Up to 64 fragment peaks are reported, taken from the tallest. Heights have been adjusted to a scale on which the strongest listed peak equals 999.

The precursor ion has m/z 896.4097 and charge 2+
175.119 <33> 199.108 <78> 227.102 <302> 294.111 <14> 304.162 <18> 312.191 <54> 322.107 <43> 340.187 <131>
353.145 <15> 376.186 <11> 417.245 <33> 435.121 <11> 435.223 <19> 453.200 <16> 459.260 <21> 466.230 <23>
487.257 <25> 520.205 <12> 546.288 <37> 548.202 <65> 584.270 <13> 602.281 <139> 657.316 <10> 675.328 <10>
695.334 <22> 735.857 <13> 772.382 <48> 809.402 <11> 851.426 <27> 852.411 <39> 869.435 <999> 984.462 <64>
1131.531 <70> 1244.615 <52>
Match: C[+47.9847]GLPEIFDPPEELER
Match probability: 85%
Alternatives: none of these, probability 15%
Mods: trioxidation on C1
Elemental formula: C77H118N18O29S
Calculated monoisotopic mass: 1790.8033 Da
Share of listed intensity explained: 93%
Protein: NAD-dependent protein deacylase sirtuin-6 (SIRT6, Q8N6T7)
Taxon: Homo sapiens
Neutral mass: 1790.805 Da
Stretches of unproven order: C1-L3, P4-E5
What each peak is:
175.119 <33>(y1) 199.108 <78>(internal PE-CO) 227.102 <302>(internal PE) 294.111 <14>(a3) 304.162 <18>(y2) 312.191 <54>(unknown) 322.107 <43>(b3) 340.187 <131>(internal LPE)
353.145 <15>(unknown) 376.186 <11>(internal IFD) 417.245 <33>(y3) 435.121 <11>(unknown) 435.223 <19>(y7^2+) 453.200 <16>(internal PPEE) 459.260 <21>(unknown) 466.230 <23>(unknown)
487.257 <25>(internal PEIF) 520.205 <12>(a5) 546.288 <37>(y4) 548.202 <65>(b5) 584.270 <13>(unknown) 602.281 <139>(internal PEIFD) 657.316 <10>(y5-H2O) 675.328 <10>(y5)
695.334 <22>(unknown) 735.857 <13>(y12^2+) 772.382 <48>(y6) 809.402 <11>(unknown) 851.426 <27>(y7-H2O) 852.411 <39>(y7-NH3) 869.435 <999>(y7) 984.462 <64>(y8)
1131.531 <70>(y9) 1244.615 <52>(y10)

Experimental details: The sample was prepared from Homo sapiens. Conditions of this sample: strain: HEK293T; material: cells; treatment: paclitaxel (mitotic arrest); time: mitosis; medium: DMEM with 10% fetal bovine serum; extract: anti-FLAG immunoprecipitation, in-gel digest. The peptides result from digestion with trypsin. Fragment spectra were generated by HCD and measured on Q Exactive HF.